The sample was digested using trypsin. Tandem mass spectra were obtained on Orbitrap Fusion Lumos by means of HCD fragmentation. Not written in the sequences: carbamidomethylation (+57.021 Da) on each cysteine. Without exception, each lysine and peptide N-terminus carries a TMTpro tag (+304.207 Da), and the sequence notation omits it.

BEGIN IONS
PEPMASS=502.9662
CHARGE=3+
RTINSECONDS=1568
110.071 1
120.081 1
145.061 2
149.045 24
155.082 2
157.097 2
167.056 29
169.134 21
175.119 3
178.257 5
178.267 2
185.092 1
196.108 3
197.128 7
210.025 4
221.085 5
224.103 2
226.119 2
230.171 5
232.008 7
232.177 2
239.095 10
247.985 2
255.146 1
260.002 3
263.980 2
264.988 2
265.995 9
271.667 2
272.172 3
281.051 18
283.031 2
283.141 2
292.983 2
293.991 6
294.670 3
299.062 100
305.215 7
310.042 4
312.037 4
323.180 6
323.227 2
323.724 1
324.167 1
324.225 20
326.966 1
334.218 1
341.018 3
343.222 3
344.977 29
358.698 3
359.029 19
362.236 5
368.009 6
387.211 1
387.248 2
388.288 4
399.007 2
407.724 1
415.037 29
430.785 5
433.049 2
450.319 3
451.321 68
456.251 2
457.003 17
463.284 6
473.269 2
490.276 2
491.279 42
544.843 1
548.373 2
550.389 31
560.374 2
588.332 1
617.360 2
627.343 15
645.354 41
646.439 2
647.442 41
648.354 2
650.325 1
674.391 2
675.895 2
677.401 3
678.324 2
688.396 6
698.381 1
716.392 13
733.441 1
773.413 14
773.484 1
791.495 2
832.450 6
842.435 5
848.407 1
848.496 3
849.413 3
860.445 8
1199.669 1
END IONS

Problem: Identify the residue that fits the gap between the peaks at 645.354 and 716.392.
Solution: A gap of 71.038 fits alanine (A), residue mass 71.037.

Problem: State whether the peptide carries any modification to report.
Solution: Negative.

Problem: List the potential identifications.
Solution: GEPGAGSPVK - 99%

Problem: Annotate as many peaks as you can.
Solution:
ion	m/z
PGA internal	226.119
PGAG internal	283.141
cleaved tag	305.215
y3(2+)	324.225
b1	362.236
y5-18(2+)	387.248
y1	451.321
a2	463.284
b2-18	473.269
b2	491.279
y2	550.389
b3	588.332
a4	617.360
b4-18	627.343
b4	645.354
y3	647.442
a5	688.396
b5-18	698.381
b5	716.392
b6	773.413
y5-18	773.484
y5	791.495
a7	832.450
b7-18	842.435
b7	860.445

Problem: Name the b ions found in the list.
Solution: b1, b2, b3, b4, b5, b6 and b7.

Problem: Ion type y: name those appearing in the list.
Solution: y1, y2, y3 and y5.